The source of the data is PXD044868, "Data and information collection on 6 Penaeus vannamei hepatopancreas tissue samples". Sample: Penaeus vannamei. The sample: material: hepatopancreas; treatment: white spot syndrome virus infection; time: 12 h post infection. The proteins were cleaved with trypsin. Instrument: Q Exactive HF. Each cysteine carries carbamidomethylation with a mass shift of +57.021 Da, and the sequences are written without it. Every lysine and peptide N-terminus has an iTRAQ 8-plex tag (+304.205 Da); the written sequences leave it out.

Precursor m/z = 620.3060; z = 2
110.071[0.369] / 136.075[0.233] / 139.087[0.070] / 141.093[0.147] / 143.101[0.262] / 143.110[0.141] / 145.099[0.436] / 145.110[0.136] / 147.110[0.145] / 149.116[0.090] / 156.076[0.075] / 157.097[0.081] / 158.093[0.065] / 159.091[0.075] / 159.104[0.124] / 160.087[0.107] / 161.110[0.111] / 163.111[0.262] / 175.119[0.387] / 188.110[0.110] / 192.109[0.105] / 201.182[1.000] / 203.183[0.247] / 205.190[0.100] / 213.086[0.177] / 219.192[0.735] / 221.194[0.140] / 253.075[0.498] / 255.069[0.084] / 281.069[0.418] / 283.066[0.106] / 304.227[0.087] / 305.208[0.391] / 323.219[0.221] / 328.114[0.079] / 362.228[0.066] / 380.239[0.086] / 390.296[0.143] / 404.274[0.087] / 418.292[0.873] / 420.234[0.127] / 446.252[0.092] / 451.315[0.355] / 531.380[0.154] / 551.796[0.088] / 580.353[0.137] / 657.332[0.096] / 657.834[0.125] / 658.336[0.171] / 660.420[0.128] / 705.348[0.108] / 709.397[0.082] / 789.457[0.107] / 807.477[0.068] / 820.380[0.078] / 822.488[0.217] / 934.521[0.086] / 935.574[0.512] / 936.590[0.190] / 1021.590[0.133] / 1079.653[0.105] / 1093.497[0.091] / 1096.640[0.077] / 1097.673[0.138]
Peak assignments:
175.12: y1 +R
705.35: y5
820.38: y6 +D
420.23: b1 +D
158.09: y1-17
159.09: imm W
Likeliest peptide: DDCWLAR, very low